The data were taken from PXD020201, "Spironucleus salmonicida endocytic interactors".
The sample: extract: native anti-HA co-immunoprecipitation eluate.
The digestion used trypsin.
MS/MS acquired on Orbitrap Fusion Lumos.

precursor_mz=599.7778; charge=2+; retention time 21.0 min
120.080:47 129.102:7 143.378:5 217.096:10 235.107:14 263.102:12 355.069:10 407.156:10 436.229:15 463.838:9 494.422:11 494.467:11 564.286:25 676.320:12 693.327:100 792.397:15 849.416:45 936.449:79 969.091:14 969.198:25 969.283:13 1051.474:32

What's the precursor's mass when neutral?
It comes to 1197.541 Da, via (m/z − 1.00728) × 2.

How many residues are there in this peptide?
The peptide is 10 residues long.

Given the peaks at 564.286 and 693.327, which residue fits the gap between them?
The interval measures 129.041 and matches glutamate (E), residue mass 129.043.

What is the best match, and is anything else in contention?
FDSGVEQFNR [0.99]

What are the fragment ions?
| m/z | ion |
|---|---|
| 120.080 | immonium F |
| 235.107 | a2 |
| 263.102 | b2 |
| 407.156 | b4 |
| 436.229 | y3 |
| 564.286 | y4 |
| 693.327 | y5 |
| 792.397 | y6 |
| 849.416 | y7 |
| 936.449 | y8 |
| 1051.474 | y9 |

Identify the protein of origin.
V-type proton ATPase subunit C (SS50377_19175, V6LCQ3), residues 108 to 117.